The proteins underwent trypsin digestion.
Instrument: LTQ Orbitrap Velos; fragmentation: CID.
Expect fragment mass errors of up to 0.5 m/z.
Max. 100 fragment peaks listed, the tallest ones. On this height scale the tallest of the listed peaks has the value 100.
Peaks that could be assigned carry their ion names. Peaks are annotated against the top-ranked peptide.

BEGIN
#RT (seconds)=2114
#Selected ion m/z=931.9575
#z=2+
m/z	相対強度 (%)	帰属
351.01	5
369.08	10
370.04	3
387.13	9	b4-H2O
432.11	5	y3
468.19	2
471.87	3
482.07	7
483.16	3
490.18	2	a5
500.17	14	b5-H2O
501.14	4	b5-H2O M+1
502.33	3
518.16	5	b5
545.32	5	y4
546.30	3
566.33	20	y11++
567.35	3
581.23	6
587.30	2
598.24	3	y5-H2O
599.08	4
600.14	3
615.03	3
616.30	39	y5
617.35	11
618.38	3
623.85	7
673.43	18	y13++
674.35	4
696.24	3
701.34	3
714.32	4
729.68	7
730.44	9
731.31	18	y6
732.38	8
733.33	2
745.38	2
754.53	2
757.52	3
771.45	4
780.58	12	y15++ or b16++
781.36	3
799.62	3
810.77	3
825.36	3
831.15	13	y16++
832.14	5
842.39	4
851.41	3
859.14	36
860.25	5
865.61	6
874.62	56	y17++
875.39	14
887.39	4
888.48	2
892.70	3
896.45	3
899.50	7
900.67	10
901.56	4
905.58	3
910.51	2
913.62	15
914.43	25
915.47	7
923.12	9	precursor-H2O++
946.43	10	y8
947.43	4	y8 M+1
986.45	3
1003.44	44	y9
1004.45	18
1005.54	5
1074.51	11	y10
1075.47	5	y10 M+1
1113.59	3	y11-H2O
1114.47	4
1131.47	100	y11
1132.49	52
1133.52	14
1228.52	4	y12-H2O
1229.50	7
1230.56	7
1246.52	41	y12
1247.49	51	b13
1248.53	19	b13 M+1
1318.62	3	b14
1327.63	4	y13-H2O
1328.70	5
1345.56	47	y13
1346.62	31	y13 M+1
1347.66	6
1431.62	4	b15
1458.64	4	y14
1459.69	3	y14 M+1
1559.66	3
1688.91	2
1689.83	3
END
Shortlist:
- DSTTIVDGAGSKDAIQER - 0.99
Elemental formula: C75H127N23O32
Precursor mass error: -0.7 ppm
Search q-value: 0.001
Measured neutral mass: 1861.900 Da